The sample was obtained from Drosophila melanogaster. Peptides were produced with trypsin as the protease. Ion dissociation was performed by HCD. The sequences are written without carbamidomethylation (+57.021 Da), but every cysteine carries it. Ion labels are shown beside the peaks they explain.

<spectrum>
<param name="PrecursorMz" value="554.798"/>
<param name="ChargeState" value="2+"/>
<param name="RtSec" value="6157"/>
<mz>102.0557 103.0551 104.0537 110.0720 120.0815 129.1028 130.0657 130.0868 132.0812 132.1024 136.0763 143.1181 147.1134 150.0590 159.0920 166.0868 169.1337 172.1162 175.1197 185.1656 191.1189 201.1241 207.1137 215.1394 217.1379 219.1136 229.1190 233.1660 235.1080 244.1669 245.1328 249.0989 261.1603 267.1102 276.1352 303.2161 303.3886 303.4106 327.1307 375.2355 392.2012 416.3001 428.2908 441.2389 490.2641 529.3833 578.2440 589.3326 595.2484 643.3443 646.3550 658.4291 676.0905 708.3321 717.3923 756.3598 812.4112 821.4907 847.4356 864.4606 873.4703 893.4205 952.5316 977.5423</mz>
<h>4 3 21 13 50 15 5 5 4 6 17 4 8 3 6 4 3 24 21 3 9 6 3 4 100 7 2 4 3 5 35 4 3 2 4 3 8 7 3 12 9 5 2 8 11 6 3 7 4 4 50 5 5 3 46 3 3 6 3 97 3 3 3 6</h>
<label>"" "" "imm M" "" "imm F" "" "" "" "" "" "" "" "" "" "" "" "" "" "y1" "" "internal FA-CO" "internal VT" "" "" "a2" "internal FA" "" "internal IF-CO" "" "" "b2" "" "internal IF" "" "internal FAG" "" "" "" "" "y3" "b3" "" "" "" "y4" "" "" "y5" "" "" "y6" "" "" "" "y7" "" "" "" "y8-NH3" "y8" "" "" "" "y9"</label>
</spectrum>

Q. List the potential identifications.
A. MIFAGVDVTR [99%]

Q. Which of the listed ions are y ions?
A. y1, y3, y4, y5, y6, y7, y8 and y9.